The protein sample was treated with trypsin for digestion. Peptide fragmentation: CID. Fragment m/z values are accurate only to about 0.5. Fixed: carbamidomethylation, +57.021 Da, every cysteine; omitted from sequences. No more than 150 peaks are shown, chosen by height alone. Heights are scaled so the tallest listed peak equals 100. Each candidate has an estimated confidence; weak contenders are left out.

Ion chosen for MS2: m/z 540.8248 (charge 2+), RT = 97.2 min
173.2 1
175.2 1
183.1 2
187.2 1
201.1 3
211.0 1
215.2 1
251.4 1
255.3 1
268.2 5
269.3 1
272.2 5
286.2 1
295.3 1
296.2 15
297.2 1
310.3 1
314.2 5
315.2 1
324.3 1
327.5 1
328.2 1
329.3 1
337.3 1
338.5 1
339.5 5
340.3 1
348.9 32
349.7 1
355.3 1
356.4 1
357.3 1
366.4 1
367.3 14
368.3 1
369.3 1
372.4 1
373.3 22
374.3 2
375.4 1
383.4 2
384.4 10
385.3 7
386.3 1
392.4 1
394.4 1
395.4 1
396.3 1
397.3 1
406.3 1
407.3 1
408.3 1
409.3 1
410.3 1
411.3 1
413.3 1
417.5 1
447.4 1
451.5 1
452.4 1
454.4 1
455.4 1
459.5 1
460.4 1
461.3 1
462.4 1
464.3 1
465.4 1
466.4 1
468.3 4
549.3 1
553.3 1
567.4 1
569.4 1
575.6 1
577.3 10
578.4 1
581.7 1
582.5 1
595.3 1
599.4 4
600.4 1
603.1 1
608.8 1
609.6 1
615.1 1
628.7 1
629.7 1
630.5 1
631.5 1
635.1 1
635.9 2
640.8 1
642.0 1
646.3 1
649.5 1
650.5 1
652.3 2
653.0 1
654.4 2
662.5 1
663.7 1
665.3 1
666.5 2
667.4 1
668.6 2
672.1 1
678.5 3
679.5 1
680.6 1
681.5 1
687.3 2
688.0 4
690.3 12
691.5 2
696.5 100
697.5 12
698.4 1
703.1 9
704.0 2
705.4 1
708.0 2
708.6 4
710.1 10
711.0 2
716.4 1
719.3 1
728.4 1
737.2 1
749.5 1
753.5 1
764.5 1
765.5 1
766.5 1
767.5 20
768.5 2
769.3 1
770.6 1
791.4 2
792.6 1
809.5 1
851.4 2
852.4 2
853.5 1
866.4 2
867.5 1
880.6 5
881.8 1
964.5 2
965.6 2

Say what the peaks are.
272.2 y_2 | 373.3 y_3 | 599.4 y_5 | 696.5 y_6 | 348.9 y_6^2 | 767.5 y_7 | 384.4 y_7^2 | 880.6 y_8 | 201.1 b_2 | 314.2 b_3 | 385.3 b_4 | 708.6 b_7 | 468.3 y_4-18 | 678.5 y_6-18 | 183.1 b_2-18 | 296.2 b_3-18 | 367.3 b_4-18 | 577.3 b_6-18 | 690.3 b_7-18 | 791.4 b_8-18 | 368.3 b_4-18+i | 374.3 y_3+i | 386.3 b_4+i | 578.4 b_6-18+i | 600.4 y_5+i | 679.5 y_6-18+i | 691.5 b_7-18+i | 697.5 y_6+i | 768.5 y_7+i | 792.6 b_8-18+i | 881.8 y_8+i

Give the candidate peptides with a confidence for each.
EAIAPLLTPR
Estimated probability: 0.99
Competing matches: none in contention